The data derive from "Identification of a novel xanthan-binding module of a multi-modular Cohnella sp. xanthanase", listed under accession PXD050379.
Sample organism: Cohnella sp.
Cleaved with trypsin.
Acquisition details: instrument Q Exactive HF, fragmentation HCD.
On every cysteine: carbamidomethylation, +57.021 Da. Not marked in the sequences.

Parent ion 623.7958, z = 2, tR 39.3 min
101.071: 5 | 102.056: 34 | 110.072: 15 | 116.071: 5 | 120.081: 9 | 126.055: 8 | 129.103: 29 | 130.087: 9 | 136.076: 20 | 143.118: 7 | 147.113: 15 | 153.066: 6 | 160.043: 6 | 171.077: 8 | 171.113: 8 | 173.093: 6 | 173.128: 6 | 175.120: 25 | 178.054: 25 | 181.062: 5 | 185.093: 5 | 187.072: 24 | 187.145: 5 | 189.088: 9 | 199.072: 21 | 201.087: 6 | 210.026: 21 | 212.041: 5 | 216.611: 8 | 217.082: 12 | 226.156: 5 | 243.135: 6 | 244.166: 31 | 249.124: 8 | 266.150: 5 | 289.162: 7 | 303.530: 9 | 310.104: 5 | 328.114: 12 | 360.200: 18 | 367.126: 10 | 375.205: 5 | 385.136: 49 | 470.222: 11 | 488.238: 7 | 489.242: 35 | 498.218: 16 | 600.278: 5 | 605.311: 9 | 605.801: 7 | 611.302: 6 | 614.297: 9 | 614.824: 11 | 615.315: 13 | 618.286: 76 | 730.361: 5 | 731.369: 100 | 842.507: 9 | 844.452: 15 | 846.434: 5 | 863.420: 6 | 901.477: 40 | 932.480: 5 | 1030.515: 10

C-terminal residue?
Residue: arginine (R).

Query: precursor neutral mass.
1245.577 Da, the result of (m/z minus 1.00728) times 2.

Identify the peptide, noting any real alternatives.
ESEGLLEEANR (good, 90%)

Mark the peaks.
102.056: a1, 143.118: GL-CO internal, 171.113: GL internal, 173.093: EA-CO internal, 175.120: y1, 187.072: EG internal, 189.088: a2, 199.072: b2-H2O, 201.087: EA internal, 217.082: b2, 243.135: LE internal, 289.162: y2, 328.114: b3-H2O, 360.200: y3, 385.136: b4-H2O, 489.242: y4, 498.218: b5-H2O, 600.278: y5-H2O, 611.302: b6-H2O, 618.286: y5, 731.369: y6, 844.452: y7, 901.477: y8, 1030.515: y9

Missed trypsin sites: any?
Missed sites: 0.

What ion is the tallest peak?
The m/z 731.369 peak is y6, meaning the last 6 residues (LEEANR), charge 1+.

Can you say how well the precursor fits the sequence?
Calculated m/z: 623.7991; error: -5.3 ppm.

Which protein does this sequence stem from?
Ribonuclease J (rnj, A0A3D9KJY0, Cohnella phaseoli), residues 500 to 510; it is shared, with other genes numbering 1.